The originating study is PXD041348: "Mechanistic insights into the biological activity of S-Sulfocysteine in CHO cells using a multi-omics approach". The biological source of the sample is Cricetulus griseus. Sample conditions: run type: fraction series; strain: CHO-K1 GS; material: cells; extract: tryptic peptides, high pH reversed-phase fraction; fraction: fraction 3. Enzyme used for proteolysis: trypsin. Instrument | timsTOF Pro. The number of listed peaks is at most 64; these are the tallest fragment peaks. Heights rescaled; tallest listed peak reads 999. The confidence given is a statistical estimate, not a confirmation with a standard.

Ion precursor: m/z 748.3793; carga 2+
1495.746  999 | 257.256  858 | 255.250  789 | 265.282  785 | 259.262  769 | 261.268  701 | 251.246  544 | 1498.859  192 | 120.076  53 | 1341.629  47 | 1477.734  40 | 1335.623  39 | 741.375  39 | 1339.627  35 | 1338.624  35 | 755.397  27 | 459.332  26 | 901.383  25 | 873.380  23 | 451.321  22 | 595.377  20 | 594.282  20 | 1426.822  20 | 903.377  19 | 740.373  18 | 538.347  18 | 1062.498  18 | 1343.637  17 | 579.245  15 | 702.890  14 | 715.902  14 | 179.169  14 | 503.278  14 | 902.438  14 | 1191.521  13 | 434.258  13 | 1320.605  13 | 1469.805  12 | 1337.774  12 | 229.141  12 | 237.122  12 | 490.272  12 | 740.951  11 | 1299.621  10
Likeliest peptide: [TMTpro]-EC[Carbamidomethyl]FC[Carbamidomethyl]GSK[TMTpro] [90%]
Formula: C51[13C]14H104N12[15N]4O19S2 | Intensity explained: 18% | Cleavages seen: 6 of 6 | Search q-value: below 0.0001 | Stretches of unproven order: none
Assigned peaks: y1 451.32, y2 538.35, y3 595.38, y4 755.40, y6 1062.50, b1 434.26, b2 594.28, b4 901.38, p 1495.75